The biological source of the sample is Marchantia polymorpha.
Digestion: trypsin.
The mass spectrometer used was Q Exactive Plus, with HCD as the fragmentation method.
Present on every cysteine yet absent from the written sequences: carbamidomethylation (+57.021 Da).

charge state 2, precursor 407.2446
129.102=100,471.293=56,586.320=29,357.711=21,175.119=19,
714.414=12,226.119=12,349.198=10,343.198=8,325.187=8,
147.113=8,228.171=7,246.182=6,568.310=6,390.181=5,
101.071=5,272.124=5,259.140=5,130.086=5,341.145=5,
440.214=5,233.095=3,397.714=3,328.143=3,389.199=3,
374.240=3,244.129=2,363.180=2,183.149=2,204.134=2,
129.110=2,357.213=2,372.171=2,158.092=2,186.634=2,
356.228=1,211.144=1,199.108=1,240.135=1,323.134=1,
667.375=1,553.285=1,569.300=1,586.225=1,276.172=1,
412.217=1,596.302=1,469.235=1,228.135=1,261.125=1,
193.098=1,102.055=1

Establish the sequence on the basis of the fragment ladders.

The precursor's neutral mass is 812.475 Da, given m/z 407.2446 and charge 2+.

Beginning at water plus a proton (19.018), read the y ions from the C-terminus:
y1 147.113: +128.095 = K
y2 246.182: +99.069 = V
y3 374.240: +128.058 = Q
y4 471.293: +97.053 = P
y5 586.320: +115.027 = D
y6 714.414: +128.094 = K
Beyond the last y ion, up to the whole peptide (MH+): 99.07 = V

From a start of one proton (1.007), the b ions read from the N-terminal end:
b2 228.171: +227.164 = a gap that may be K + V (this step gives no order)
b3 343.198: +115.027 = D
b5 568.310: +225.112 = a gap that may be P + Q (this step gives no order)
b6 667.375: +99.065 = V
Subtracting water and the last b ion from MH+: 128.10 = K

The matched peptide reads VKDPQVK and has a calculated mass of 812.476 Da.

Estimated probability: 0.99
Identified fragments:
- Q immonium, 101.071
- y1-H2O, 129.102
- y1-NH3, 130.086
- y1, 147.113
- b2-NH3, 211.144
- internal PQ, 226.119
- internal QV, 228.135
- b2, 228.171
- internal KD, 244.129
- y2, 246.182
- b3-H2O, 325.187
- internal DPQ, 341.145
- b3, 343.198
- y6-NH3 2+, 349.198
- y3-H2O, 356.228
- y3-NH3, 357.213
- y6 2+, 357.711
- y3, 374.240
- internal DPQV, 440.214
- y4, 471.293
- b5, 568.310
- y5, 586.320
- b6, 667.375
- y6, 714.414